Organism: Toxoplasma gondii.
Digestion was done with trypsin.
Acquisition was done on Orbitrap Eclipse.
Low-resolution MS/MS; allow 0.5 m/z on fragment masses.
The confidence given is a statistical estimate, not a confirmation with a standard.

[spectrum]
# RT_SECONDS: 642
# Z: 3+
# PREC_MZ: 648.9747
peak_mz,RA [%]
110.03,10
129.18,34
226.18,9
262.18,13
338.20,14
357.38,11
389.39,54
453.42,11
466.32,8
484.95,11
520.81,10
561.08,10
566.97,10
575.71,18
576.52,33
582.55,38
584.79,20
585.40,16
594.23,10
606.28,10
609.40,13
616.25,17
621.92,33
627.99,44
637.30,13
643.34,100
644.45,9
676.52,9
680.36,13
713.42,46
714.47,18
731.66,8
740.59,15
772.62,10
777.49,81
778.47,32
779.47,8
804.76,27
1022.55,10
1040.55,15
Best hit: EAHKQTTEDKPAAM(+15.99)ESR 99%
PTMs: oxidation on M14; Mass error: +0.8 ppm; Backbone bonds with an ion: 10 of 16; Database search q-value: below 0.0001; Stretches of unproven order: T6-D9, A13-E15, S16-R17
Marked peaks:
immonium H 110.03
y2 262.18
b3 338.20
y7++ 389.39
y8++ 453.42
b4 466.32
b9++ 520.81
y10++ or b10-H2O++ 575.71
y15+++ 582.55
b10++ 584.79
b5 594.23
y16+++ 606.28
y5 609.40
p-H2O+++ 643.34
y12++ 676.52
y6 680.36
y13++ 740.59
y7 777.49
y7 13C 778.47
y14++ 804.76
b9-H2O 1022.55
b9 1040.55